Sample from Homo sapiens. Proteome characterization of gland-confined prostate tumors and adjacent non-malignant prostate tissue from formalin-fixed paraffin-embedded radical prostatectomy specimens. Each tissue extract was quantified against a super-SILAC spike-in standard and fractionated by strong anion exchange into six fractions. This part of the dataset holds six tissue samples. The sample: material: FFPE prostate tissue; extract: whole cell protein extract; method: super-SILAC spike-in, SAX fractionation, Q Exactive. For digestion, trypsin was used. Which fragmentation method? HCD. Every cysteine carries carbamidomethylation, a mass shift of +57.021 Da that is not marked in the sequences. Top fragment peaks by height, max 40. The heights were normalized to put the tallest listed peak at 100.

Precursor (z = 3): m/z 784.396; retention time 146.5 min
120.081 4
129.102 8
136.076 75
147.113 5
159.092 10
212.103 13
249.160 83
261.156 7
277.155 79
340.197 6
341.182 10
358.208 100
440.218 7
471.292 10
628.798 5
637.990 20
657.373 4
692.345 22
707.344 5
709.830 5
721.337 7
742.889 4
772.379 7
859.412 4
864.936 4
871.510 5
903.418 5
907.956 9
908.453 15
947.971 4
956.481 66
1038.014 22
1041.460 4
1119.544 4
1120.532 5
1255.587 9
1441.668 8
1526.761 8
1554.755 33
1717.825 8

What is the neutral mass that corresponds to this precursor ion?
2350.166 Da, from (m/z − 1.00728) × 3.

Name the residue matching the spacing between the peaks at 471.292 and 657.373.
gap=186.081; residue=tryptophan (W); residue mass=186.079

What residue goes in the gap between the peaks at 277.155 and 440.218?
Taking the difference yields 163.063, in agreement with tyrosine (Y), residue mass 163.063.

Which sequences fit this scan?
LYYPSQDNDRLDTLWIPNK (prob. 0.99)

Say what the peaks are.
y1-H2O+ = 129.102 | imm. Y = 136.076 | y1+ = 147.113 | imm. W = 159.092 | internal-PN = 212.103 | a2+ = 249.160 | y2+ = 261.156 | b2+ = 277.155 | y3-H2O+ = 340.197 | y3-NH3+ = 341.182 | y3+ = 358.208 | b3+ = 440.218 | y4+ = 471.292 | y16+++ = 637.990 | y5+ = 657.373 | y17+++ = 692.345 | y12++ = 742.889 | y7+ = 871.510 | y15++ = 907.956 | y15++ iso1 = 908.453 | y16-NH3++ = 947.971 | y16++ = 956.481 | y17++ = 1038.014 | y18++ = 1119.544